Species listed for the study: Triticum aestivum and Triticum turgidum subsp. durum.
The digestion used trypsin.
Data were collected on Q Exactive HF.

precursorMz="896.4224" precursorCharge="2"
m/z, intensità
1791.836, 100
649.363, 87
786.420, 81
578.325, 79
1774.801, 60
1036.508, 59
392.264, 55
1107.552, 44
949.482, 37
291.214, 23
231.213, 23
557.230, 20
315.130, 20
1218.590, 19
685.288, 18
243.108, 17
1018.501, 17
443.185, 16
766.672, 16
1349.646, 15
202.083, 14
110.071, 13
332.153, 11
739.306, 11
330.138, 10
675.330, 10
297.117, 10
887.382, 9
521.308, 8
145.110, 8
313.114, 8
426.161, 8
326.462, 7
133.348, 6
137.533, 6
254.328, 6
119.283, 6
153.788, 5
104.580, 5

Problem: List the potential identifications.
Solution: [Acetyl]-ASNQNQASYHAGETK[iTRAQ4plex]
Estimated probability: 99%

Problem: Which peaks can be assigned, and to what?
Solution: y1 291.214 | y2 392.264 | y3 521.308 | y4 578.325 | y5 649.363 | y6 786.420 | y7 949.482 | y8 1036.508 | y9 1107.552 | y11 1349.646 | y11++ 675.330 | b3 315.130 | b4 443.185 | b5 557.230 | b6 685.288 | y8-H2O 1018.501 | y10-NH3 1218.590 | b3-H2O 297.117 | b4-NH3 426.161 | prec 1791.836 | int SN 202.083 | int NQ 243.108 | int SNQ 330.138 | Imm-H 110.071 | intact tag 145.110